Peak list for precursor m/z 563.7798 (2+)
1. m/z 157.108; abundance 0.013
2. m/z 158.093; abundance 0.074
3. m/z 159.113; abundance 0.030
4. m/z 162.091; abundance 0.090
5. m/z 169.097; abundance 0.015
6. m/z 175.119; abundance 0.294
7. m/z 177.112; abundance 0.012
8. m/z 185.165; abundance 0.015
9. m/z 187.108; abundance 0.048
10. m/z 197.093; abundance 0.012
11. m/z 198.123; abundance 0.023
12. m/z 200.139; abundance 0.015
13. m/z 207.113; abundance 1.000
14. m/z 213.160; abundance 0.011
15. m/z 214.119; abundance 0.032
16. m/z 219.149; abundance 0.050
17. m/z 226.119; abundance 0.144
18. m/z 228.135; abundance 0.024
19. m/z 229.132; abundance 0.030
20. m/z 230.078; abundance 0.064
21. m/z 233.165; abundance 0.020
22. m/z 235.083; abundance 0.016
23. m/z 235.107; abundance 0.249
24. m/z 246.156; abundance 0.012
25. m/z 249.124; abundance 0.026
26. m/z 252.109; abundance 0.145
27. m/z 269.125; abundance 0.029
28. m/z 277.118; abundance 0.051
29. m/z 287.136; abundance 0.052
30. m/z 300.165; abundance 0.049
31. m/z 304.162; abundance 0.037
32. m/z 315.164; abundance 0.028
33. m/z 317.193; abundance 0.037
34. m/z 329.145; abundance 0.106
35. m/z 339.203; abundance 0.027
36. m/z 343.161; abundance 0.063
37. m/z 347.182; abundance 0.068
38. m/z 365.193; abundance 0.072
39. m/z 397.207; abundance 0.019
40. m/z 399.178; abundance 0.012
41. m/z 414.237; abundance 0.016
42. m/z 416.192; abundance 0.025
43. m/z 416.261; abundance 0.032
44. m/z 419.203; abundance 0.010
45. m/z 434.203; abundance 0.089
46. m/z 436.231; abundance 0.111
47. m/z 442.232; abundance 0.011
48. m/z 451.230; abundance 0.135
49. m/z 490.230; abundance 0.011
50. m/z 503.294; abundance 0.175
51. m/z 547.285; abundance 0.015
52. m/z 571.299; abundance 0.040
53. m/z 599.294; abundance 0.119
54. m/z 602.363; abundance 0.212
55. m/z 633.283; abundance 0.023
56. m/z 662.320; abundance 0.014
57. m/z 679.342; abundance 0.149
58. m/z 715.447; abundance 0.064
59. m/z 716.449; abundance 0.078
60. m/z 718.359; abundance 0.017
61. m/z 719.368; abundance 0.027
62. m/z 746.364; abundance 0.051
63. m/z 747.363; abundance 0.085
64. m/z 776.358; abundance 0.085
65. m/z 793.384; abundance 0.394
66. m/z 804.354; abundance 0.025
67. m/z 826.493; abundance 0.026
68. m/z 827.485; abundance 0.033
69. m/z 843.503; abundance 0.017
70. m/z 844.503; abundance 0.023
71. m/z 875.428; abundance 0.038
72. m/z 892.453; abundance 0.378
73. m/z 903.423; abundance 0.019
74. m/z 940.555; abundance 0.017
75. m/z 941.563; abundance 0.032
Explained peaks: 157.11 [y1-H2O] | 158.09 [y1-NH3] | 175.12 [y1] | 207.11 [a2] | 214.12 [internal VN] | 230.08 [internal ND] | 235.11 [b2] | 249.12 [internal FE-CO] | 277.12 [internal FE] | 287.14 [y2-NH3] | 304.16 [y2] | 329.15 [internal VND] | 343.16 [internal NDI] | 434.20 [y3-NH3] | 442.23 [internal VNDI] | 451.23 [y3] | 490.23 [internal NDIF] | 547.29 [y4-NH3] | 662.32 [y5-NH3] | 679.34 [y5] | 776.36 [y6-NH3] | 793.38 [y6] | 875.43 [y7-NH3] | 892.45 [y7]
What it could be: {"SFVNDIFER": 0.99}
Modifications: none
Error: -0.4 ppm
Bonds covered: 6 of 8
Order not fixed by the main ion series: S1-F2, D5-I6

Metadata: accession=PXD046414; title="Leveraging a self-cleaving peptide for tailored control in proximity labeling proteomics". Sample organism: Homo sapiens. Sample conditions: material: cells; extract: streptavidin pull-down of biotinylated proteins. Protease: trypsin. MS used: Q Exactive HF. These are deconvoluted peaks, so an ion of higher charge, the precursor included, can appear at its 1+ m/z.